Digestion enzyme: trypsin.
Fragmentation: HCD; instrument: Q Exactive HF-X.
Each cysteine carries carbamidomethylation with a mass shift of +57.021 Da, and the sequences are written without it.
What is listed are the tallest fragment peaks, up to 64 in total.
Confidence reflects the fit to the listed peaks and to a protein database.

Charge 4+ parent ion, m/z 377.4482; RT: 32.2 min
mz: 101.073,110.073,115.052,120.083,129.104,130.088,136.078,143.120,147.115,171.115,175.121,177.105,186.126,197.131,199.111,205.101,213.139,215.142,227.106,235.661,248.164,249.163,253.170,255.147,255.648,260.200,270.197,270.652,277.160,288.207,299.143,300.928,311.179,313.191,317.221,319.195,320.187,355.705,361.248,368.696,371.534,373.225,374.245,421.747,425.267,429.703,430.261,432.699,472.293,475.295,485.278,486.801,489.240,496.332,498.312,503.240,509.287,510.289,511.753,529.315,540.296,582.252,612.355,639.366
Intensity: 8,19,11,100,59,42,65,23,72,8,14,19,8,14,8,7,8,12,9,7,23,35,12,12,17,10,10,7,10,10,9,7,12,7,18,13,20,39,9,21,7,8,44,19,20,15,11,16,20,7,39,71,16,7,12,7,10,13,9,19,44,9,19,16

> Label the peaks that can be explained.
- immonium F, 120.083
- y1, 147.115
- immonium Y, 136.078
- y1-H2O, 129.104
- y4, 374.245
- y1-NH3, 130.088
- y5-NH3, 485.278
- a2, 249.163
- immonium H, 110.073
- y3, 317.221
- b7++, 429.703
- b2, 277.160
- y2, 260.200
- immonium Q, 101.073
- b8++, 503.240

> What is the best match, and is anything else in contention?
IYYHHSGFQGGLK
P(correct): 99%

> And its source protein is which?
Large ribosomal subunit protein uL13 (rplM, A0A2R7ZU51, Carnobacterium divergens), residues 74 to 86; number of other genes with the same peptide: 1.

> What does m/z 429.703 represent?
The peak at m/z 429.703 belongs to b7++, i.e. the first 7 residues (IYYHHSG), charge 2+.

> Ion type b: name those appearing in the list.
b2, b7 and b8.

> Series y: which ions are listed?
y1, y2, y3 and y4.